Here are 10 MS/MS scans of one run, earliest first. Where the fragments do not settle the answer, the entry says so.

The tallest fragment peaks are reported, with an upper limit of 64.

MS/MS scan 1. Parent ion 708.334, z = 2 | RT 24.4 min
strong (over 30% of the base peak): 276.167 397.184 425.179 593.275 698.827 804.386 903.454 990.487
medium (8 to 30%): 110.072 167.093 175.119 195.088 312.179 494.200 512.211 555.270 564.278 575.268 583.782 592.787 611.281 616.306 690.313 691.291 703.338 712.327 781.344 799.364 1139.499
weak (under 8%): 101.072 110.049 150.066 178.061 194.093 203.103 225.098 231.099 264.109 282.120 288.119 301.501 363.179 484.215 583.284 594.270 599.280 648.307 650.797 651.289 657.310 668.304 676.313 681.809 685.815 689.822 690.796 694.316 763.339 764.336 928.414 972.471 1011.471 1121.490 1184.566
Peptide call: TEGHSVTSPQDTR picked at isotope +1
How sure: confident, 99%
Mods: none | Theoretical neutral mass: 1413.6484 Da
Fragment annotation: 101.072 -> Q immonium, 110.072 -> H immonium, 167.093 -> int. GH-CO, 175.119 -> y1, 195.088 -> int. GH, 203.103 -> a2, 225.098 -> int. HS, 231.099 -> b2, 264.109 -> int. GHS-H2O, 276.167 -> y2, 282.120 -> int. GHS, 288.119 -> b3, 397.184 -> a4, 425.179 -> b4, 484.215 -> a5, 494.200 -> b5-H2O, 512.211 -> b5, 555.270 -> y10-H2O++, 564.278 -> y10++, 583.284 -> a6, 583.782 -> y11-H2O++, 592.787 -> y11++, 593.275 -> b6-H2O, 599.280 -> y5-NH3, 611.281 -> b6, 616.306 -> y5, 648.307 -> y12-H2O++, 657.310 -> y12++, 694.316 -> b7-H2O, 698.827 -> precursor-H2O++, 703.338 -> y6, 712.327 -> b7, 781.344 -> b8-H2O, 799.364 -> b8, 804.386 -> y7, 903.454 -> y8, 972.471 -> y9-H2O, 990.487 -> y9, 1121.490 -> b11-H2O, 1139.499 -> b11, 1184.566 -> y11

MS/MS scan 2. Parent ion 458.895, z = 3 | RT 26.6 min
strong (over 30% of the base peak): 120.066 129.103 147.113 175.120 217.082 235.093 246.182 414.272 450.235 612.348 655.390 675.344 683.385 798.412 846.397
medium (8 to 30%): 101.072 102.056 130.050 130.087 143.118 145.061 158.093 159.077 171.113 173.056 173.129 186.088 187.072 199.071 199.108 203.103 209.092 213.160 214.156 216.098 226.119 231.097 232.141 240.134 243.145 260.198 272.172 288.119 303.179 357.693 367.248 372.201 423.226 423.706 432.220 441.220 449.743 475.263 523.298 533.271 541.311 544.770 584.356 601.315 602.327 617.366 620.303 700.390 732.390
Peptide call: DGLNKPESTEQR picked at isotope +1
How sure: confident, 99%
Mods: none | Theoretical neutral mass: 1372.6583 Da
Fragment annotation: 101.072 -> Q immonium, 102.056 -> E immonium, 145.061 -> a2, 158.093 -> y1-NH3, 173.056 -> b2, 175.120 -> y1, 303.179 -> y2, 423.706 -> y7++, 432.220 -> y3, 533.271 -> y4, 544.770 -> y9++, 601.315 -> y10++, 620.303 -> y5, 846.397 -> y7

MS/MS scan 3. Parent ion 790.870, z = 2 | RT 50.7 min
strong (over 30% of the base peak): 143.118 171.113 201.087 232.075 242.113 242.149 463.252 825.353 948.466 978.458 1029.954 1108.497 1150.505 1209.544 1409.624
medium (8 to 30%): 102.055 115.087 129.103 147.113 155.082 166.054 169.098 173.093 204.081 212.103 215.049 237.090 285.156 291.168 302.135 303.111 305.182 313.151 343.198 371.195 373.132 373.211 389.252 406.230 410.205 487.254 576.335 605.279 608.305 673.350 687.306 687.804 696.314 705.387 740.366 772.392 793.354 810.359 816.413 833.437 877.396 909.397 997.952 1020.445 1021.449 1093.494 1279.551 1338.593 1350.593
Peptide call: AVAETC[+57.0215]DQELGTGTK picked at isotope +1
How sure: confident, 99%
Mods: carbamidomethylation on C6 | Theoretical neutral mass: 1578.7196 Da
Fragment annotation: 102.055 -> E immonium, 129.103 -> y1-H2O, 143.118 -> a2, 147.113 -> y1, 171.113 -> b2, 173.093 -> int. AE-CO, 201.087 -> int. AE, 242.149 -> b3, 302.135 -> int. AET, 305.182 -> y3, 343.198 -> a4, 371.195 -> b4, 406.230 -> y4, 463.252 -> y5, 576.335 -> y6, 605.279 -> y11++, 696.314 -> y13-H2O++, 705.387 -> y7, 816.413 -> y8-NH3, 833.437 -> y8, 948.466 -> y9, 1108.497 -> y10, 1209.544 -> y11, 1338.593 -> y12, 1409.624 -> y13

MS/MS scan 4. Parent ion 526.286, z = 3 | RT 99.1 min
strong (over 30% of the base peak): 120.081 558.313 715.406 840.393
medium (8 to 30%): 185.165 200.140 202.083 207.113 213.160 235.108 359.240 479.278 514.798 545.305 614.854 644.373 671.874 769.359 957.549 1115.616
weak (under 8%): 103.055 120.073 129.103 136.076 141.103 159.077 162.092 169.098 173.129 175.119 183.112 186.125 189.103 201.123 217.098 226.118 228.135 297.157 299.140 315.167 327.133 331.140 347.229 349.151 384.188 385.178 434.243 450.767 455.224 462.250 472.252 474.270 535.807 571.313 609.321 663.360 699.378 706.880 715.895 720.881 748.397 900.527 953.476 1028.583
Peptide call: FSNISAGK[+57.0215]AVADAIR
How sure: likely, 75%
Fragment annotation: 120.081 -> F immonium, 159.077 -> int. SA, 173.129 -> int. IS-CO, 175.119 -> y1, 183.112 -> int. IS-H2O, 200.140 -> int. NI-CO, 201.123 -> int. IS, 202.083 -> int. SN, 207.113 -> a2, 217.098 -> b2-H2O, 228.135 -> int. NI, 235.108 -> b2, 297.157 -> int. SNI-H2O, 315.167 -> int. SNI, 331.140 -> b3-H2O, 349.151 -> b3, 359.240 -> y3, 450.767 -> y8++, 474.270 -> y4, 479.278 -> y9++, 514.798 -> y10++, 545.305 -> y5, 558.313 -> y11++, 614.854 -> y12++, 644.373 -> y6, 663.360 -> y13-NH3++, 671.874 -> y13++, 706.880 -> y14-NH3++, 715.406 -> y7, 900.527 -> y8, 957.549 -> y9, 1028.583 -> y10, 1115.616 -> y11

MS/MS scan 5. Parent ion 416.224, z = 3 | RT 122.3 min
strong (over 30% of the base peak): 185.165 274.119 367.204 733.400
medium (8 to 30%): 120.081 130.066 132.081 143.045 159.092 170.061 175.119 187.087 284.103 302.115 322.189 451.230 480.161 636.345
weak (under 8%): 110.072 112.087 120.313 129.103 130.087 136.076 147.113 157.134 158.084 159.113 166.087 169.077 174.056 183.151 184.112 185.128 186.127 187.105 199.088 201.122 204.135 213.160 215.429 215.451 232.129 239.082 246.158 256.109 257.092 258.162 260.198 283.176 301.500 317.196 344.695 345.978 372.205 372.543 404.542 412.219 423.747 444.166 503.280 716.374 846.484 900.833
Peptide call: DWVIPK[+57.0215]EFR
How sure: likely, 75%
Fragment annotation: 112.087 -> R-NH3 immonium, 120.081 -> F immonium, 159.092 -> W immonium, 175.119 -> y1, 185.165 -> int. VI-CO, 213.160 -> int. VI, 274.119 -> a2, 283.176 -> int. PK[+57.0215], 284.103 -> b2-H2O, 302.115 -> b2, 322.189 -> y2, 367.204 -> y5++, 412.219 -> int. PK[+57.0215]E, 423.747 -> y6++, 451.230 -> y3, 636.345 -> y4, 716.374 -> y5-NH3, 733.400 -> y5, 846.484 -> y6

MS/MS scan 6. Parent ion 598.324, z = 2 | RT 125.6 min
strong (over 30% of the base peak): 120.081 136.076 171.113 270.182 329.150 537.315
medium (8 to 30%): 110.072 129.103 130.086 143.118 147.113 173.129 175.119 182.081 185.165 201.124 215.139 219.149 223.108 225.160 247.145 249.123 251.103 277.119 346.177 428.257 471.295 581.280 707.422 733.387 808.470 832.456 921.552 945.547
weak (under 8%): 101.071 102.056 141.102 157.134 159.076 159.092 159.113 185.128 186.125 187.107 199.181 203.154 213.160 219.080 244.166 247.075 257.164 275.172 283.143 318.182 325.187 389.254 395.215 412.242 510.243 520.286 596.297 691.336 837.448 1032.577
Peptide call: YSLVFDPVQK
How sure: probable, 95%
Mods: none | Theoretical neutral mass: 1194.6285 Da
Fragment annotation: 101.071 -> Q immonium, 120.081 -> F immonium, 129.103 -> y1-H2O, 130.086 -> y1-NH3, 136.076 -> Y immonium, 147.113 -> y1, 223.108 -> a2, 251.103 -> b2, 275.172 -> y2, 325.187 -> int. PVQ, 346.177 -> b3-H2O, 471.295 -> y4, 733.387 -> y6, 832.456 -> y7, 945.547 -> y8, 1032.577 -> y9

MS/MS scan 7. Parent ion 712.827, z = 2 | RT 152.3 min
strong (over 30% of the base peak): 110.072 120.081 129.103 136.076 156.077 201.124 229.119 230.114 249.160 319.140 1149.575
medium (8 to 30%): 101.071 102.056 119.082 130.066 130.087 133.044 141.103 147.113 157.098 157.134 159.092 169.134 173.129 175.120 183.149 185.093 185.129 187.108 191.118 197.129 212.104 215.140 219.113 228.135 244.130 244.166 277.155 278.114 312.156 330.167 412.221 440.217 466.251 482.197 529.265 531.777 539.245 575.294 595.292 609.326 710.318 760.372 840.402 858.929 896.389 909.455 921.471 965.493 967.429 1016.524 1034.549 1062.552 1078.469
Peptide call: DLTQAWDLYYH
How sure: confident, 99%
Mods: none | Theoretical neutral mass: 1423.6408 Da
Fragment annotation: 101.071 -> Q immonium, 110.072 -> H immonium, 136.076 -> Y immonium, 156.077 -> y1, 159.092 -> W immonium, 197.129 -> int. LT-H2O, 201.124 -> a2, 212.104 -> int. TQ-H2O, 215.140 -> int. LT, 229.119 -> b2, 230.114 -> int. TQ, 249.160 -> int. LY-CO, 277.155 -> int. LY, 312.156 -> b3-H2O, 319.140 -> y2, 330.167 -> b3, 440.217 -> b4-H2O, 482.197 -> y3, 529.265 -> b5, 539.245 -> y8-H2O++, 595.292 -> y4, 710.318 -> y5, 896.389 -> y6, 967.429 -> y7, 1078.469 -> y8-NH3

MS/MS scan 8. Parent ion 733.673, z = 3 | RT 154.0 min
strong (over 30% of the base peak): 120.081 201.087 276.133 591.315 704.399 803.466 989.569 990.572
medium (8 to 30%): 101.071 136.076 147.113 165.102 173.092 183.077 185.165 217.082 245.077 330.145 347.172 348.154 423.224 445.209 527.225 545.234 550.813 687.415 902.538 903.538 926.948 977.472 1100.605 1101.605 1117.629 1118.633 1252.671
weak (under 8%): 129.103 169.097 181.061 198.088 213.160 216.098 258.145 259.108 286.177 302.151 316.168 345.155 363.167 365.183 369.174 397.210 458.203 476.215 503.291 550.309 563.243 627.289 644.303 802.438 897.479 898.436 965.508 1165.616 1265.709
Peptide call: DETGGSGYHESLYDALQSLR picked at isotope +1
How sure: probable, 90%
Mods: none | Theoretical neutral mass: 2196.9924 Da
Fragment annotation: 101.071 -> Q immonium, 136.076 -> Y immonium, 217.082 -> a2, 245.077 -> b2, 503.291 -> y4, 687.415 -> y6, 802.438 -> y7, 898.436 -> y16++, 926.948 -> y17++, 965.508 -> y8, 977.472 -> y18++, 1165.616 -> y10

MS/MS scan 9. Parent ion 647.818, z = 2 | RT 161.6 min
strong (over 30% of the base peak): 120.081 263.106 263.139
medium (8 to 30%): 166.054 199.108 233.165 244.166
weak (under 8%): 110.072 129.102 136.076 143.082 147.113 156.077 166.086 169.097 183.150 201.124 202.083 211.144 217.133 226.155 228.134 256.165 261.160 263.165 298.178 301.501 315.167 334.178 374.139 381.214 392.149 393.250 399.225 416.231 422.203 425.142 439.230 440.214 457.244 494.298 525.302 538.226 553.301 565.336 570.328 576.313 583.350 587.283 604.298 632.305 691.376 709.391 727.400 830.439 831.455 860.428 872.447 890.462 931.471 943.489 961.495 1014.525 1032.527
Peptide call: AALSNLFSVEPM[+15.9949]
How sure: confident, 99%
Mods: oxidation on M12 | Theoretical neutral mass: 1293.6275 Da
Fragment annotation: 120.081 -> F immonium, 143.082 -> b2, 166.054 -> y1, 199.108 -> y2-CH4SO, 201.124 -> int. LS, 202.083 -> int. SN, 228.134 -> int. NL, 233.165 -> int. LF-CO, 256.165 -> b3, 261.160 -> int. LF, 263.106 -> y2, 315.167 -> int. LSN, 334.178 -> int. FSV, 374.139 -> y3-H2O, 392.149 -> y3, 439.230 -> b5-H2O, 440.214 -> b5-NH3, 457.244 -> b5, 553.301 -> b6-NH3, 570.328 -> b6, 1014.525 -> b10-H2O, 1032.527 -> b10

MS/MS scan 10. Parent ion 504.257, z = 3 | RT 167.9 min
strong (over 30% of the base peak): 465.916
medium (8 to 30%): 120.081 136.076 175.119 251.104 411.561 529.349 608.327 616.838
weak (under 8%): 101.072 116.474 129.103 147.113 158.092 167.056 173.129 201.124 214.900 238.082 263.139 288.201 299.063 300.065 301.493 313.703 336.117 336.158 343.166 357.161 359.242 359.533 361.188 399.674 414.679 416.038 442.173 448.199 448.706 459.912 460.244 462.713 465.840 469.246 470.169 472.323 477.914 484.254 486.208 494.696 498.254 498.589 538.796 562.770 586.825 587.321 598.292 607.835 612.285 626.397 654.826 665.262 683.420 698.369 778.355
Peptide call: DYGVLLEGPGIALR with a calcium ion in place of two protons (+37.947 Da) (unlocalised)
How sure: likely, 80%
Alternative assignments: DYGVLLEGPGLALR with a calcium ion in place of two protons (+37.947 Da); the site is not settled, unlikely, 10%
The sequence fits with Ile and with Leu.
Fragment annotation, taking the likeliest candidate: 136.076 -> Y immonium, 158.092 -> y1-NH3, 175.119 -> y1, 251.104 -> a2, 288.201 -> y2, 313.703 -> y6++, 336.117 -> b3, 359.242 -> y3, 411.561 -> y12+++, 465.916 -> y13+++, 472.323 -> y4, 498.254 -> precursor-H2O+++, 498.589 -> precursor-NH3+++, 529.349 -> y5, 538.796 -> y10++, 607.835 -> y12-H2O++, 608.327 -> y12-NH3++, 616.838 -> y12++, 626.397 -> y6, 683.420 -> y7, 698.369 -> y13++

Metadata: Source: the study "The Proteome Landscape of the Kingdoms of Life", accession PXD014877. Automated in-StageTip (PreOmics iST) lysis, reduction and alkylation at 95 °C, trypsin/LysC digestion; eukaryotic peptides fractionated into 8 high-pH reversed-phase fractions; nanoLC on uPAC micropillar columns, label-free DDA on Q Exactive HF-X. Proteins were digested with trypsin. The fragments were produced by HCD.